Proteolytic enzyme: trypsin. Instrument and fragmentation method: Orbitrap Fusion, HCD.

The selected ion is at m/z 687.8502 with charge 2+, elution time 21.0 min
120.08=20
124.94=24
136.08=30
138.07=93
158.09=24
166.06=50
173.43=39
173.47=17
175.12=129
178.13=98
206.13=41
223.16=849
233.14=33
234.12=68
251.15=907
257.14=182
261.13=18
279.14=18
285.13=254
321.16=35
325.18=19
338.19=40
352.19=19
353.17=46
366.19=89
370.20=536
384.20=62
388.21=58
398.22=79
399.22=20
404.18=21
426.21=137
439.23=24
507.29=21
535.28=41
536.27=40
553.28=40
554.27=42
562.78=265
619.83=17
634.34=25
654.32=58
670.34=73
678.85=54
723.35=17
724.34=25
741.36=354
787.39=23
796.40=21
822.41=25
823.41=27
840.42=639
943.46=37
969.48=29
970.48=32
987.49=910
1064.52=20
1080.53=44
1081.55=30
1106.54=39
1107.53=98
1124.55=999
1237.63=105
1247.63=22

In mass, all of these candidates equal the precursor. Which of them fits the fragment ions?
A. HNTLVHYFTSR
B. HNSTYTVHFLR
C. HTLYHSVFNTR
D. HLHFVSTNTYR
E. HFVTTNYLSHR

D - HLHFVSTNTYR.

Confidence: 0.99
Ion assignments:
175.12	y1+
338.19	y2+
439.23	y3+
553.28	y4+
654.32	y5+
741.36	y6+
840.42	y7+
987.49	y8+
1124.55	y9+
562.78	y9++
1237.63	y10+
251.15	b2+
388.21	b3+
535.28	b4+
634.34	b5+
158.09	y1-NH3+
321.16	y2-NH3+
723.35	y6-H2O+
724.34	y6-NH3+
822.41	y7-H2O+
823.41	y7-NH3+
969.48	y8-H2O+
970.48	y8-NH3+
1106.54	y9-H2O+
1107.53	y9-NH3+
554.27	y9-NH3++
233.14	b2-H2O+
370.20	b3-H2O+
352.19	b6-H2O++
223.16	a2+
507.29	a4+
678.85	p-H2O++
257.14	HF-CO internal
285.13	HF internal
384.20	HFV internal
398.22	LHF internal
120.08	imm(F)
136.08	imm(Y)